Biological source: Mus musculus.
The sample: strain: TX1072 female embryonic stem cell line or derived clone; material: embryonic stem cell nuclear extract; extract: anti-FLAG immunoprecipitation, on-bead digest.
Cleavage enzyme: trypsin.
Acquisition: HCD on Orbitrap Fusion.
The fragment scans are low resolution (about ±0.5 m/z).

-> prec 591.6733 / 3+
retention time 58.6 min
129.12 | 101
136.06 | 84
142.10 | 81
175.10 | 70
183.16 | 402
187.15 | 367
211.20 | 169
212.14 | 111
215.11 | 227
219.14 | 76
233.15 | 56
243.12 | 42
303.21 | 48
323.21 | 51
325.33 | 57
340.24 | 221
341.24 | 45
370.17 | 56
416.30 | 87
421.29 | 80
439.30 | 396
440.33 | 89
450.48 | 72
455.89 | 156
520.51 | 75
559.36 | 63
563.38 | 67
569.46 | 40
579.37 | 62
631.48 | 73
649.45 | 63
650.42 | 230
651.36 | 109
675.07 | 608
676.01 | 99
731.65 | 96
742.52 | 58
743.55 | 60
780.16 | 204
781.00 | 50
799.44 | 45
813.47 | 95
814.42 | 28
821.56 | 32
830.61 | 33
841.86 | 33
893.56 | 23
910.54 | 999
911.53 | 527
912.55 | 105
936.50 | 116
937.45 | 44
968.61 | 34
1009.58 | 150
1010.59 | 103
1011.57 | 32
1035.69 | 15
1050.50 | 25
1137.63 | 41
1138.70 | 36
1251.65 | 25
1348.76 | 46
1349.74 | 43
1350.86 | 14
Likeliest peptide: ITPLPNKVPYSFLQR (99%)
PTMs: none | Elemental formula: C84H133N21O21 | Error: -0.2 ppm | Explained intensity: 59% | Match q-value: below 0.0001 | From protein: ALMS1, centrosome and basal body associated (Alms1, A0A1D5RMI8) | Location: 442-456 | Taxon: Mus musculus | Precursor neutral mass: 1771.998 Da | Residues the ladder does not order: none
Fragment ions: 910.54 (y7); 675.07 (y11 2+); 911.53 (y7 M+1); 187.15 (a2); 650.42 (y5); 215.11 (b2); 780.16 (y13 2+); 455.89 (y7 2+); 1009.58 (y8); 651.36 (y5 M+1); 1010.59 (y8 M+1); 731.65 (y12 2+); 813.47 (y6); 416.30 (y3); 136.06 (imm(Y)); 175.10 (y1); 563.38 (y4); 303.21 (y2); 1348.76 (y11); 1349.74 (y11 M+1); 1137.63 (y9); 569.46 (y9 2+); 1138.70 (y9 M+1); 830.61 (y14 2+); 821.56 (y14-H2O 2+); 814.42 (y6 M+1); 1251.65 (y10); 893.56 (y7-NH3)